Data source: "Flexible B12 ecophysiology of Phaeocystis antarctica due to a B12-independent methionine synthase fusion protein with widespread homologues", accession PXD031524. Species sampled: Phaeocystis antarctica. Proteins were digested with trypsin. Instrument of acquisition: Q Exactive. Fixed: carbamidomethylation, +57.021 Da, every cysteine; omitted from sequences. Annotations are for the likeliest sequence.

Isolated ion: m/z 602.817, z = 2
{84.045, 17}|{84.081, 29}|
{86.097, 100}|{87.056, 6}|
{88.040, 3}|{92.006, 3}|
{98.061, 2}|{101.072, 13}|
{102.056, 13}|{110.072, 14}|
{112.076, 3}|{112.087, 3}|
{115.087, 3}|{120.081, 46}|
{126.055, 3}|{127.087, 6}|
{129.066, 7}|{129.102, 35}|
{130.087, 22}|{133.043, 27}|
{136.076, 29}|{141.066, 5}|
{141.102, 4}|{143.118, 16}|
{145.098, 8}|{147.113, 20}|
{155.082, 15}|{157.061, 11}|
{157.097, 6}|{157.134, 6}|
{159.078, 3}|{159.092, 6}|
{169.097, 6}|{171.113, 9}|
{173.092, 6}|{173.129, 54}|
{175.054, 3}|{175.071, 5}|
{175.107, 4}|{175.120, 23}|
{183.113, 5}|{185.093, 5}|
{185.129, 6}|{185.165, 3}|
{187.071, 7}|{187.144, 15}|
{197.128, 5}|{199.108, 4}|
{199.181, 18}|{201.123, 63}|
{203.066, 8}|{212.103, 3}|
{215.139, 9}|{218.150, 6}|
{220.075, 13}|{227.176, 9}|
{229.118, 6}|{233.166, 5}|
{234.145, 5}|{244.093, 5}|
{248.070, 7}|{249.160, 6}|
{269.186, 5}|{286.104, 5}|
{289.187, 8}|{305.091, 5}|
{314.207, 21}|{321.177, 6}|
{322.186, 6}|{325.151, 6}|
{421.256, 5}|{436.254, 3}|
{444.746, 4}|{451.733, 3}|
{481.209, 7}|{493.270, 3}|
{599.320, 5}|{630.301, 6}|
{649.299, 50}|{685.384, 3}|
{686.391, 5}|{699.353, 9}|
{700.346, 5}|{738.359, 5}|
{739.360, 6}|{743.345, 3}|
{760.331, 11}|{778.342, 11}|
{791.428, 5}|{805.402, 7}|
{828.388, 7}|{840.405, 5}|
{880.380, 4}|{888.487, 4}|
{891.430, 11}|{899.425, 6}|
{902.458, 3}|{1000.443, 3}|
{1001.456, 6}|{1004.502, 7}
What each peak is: 86.10 = imm L/I, 201.12 = b2, 173.13 = a2, 649.30 = y6, 129.10 = y1-H2O, 84.08 = imm K-NH3, 133.04 = imm C(cam), 130.09 = y1-NH3, 314.21 = b3, 147.11 = y1, 84.05 = imm E-H2O, 102.06 = imm E, 760.33 = y7-H2O, 891.43 = y8, 778.34 = y7, 481.21 = y4, 1004.50 = y9, 321.18 = y3, 325.15 = y6^2+, 183.11 = b2-H2O, 234.15 = y2
Call: SLLLEPACSSK
Probability: 0.99
Alternatives: nothing close
Modifications: only the fixed ones
Molecular formula: C51H89N13O18S
Calculated mass: 1203.6169 Da
Bond coverage: 8 of 10
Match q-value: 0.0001
Organism: Phaeocystis antarctica
Neutral mass: 1203.619 Da